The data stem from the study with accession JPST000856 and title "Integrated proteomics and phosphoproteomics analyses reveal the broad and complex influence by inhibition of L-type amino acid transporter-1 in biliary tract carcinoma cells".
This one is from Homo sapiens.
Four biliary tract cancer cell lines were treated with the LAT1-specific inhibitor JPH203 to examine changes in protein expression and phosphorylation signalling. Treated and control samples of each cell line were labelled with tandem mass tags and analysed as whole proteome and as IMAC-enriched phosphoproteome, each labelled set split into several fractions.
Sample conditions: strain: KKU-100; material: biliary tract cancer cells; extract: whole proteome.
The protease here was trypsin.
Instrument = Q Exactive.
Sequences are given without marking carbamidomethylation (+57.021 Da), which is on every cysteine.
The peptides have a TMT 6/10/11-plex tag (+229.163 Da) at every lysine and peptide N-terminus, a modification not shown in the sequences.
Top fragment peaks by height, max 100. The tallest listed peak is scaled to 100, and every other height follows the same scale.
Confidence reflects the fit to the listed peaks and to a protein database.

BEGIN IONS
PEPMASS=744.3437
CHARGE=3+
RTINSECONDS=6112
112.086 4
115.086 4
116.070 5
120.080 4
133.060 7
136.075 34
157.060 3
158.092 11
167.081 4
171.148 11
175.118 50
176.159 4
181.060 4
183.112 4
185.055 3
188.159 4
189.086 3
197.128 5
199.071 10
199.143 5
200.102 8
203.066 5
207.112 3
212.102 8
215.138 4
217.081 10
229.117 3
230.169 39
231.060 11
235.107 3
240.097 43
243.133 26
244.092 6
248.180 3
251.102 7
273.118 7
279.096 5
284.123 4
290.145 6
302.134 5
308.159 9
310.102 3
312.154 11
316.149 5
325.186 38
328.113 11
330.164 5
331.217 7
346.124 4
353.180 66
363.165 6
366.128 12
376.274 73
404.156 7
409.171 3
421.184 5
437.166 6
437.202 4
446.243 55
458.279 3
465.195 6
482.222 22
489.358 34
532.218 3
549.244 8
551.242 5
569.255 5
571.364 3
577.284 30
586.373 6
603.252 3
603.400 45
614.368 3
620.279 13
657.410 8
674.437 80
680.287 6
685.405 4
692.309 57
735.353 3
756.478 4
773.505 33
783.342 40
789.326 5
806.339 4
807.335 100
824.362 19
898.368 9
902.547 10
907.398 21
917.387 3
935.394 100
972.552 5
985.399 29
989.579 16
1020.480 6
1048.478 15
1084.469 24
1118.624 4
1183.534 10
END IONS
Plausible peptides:
1. TDMDN(+0.98)QIVVSDYAQMDR | very strong, 98%
Mass error: +0.3 ppm
Matched intensity: 53%
Backbone bonds with an ion: 16 of 16
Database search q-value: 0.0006
Protein match: T-complex protein 1 subunit delta (CCT4, P50991)
Protein positions: 258-274
Protein's organism: Homo sapiens
Neutral mass: 2230.009 Da
Order not shown by the fragments: none
Labelled peaks:
immonium R-NH3 112.09
immonium Y 136.08
y1-NH3 158.09
int(VV-CO) 171.15
y1 175.12
int(SD-H2O) 185.06
int(VV) 199.14
int(AQ) 200.10
int(SD) 203.07
int(YA-CO) 207.11
cleaved tag 230.17
int(DN(+0.98)) 231.06
int(YA) 235.11
int(N(+0.98)Q) 244.09
int(DY-CO) 251.10
y2-NH3 273.12
int(DY) 279.10
y2 290.15
y5-NH3^2 302.13
b1 331.22
int(YAQ) 363.17
int(SDY) 366.13
y3-NH3 404.16
y3 421.18
int(SDYA) 437.17
b2 446.24
int(VSDY) 465.20
y4-NH3 532.22
y4 549.24
b3 577.28
y5-NH3 603.25
y5 620.28
b4 692.31
y6 783.34
b5-H2O 789.33
b5 807.34
y7 898.37
a6 907.40
b6-H2O 917.39
b6 935.39
y8 985.40
a7 1020.48
b7 1048.48
y9 1084.47
y10 1183.53